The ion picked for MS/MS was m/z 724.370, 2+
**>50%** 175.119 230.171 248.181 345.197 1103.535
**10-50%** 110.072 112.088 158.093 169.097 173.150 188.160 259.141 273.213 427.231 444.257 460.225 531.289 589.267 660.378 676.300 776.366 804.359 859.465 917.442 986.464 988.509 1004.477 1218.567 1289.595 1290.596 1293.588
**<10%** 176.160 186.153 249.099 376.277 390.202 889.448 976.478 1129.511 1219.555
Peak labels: R-NH3 immonium at 112.088, y1-NH3 at 158.093, internal PA at 169.097, y1 at 175.119, cleaved tag at 230.171, y2-NH3 at 259.141, b1 at 345.197, y4-NH3 at 427.231, y4 at 444.257, b2 at 460.225, y5 at 531.289, b3 at 589.267, b4 at 676.300, a5 at 776.366, b5 at 804.359, y8 at 859.465, a6 at 889.448, b6 at 917.442, a7 at 976.478, b7-H2O at 986.464, y9 at 988.509, b7 at 1004.477, y10 at 1103.535
Possible peptides: {"[TMT6plex]-N[Deamidated]DESQLSPATR": "very high, 99%"}
Mods: a TMT 6/10/11-plex tag on the N-terminus and deamidation on N1; Elemental formula: C56[13C]4H99N16[15N]O24; Calculated mass: 1446.7153 Da; Intensity explained: 71%; Backbone bonds with an ion: 8 of 10; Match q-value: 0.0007; Source protein: Plectin (Plec, Q9QXS1); Protein positions: 722-732

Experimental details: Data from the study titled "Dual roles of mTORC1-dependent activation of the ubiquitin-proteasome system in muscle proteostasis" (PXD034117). In terms of species, the sample is from Mus musculus. Sample details: material: skeletal muscle. The peptides come from proteins digested with trypsin. Instrument used: Q Exactive HF.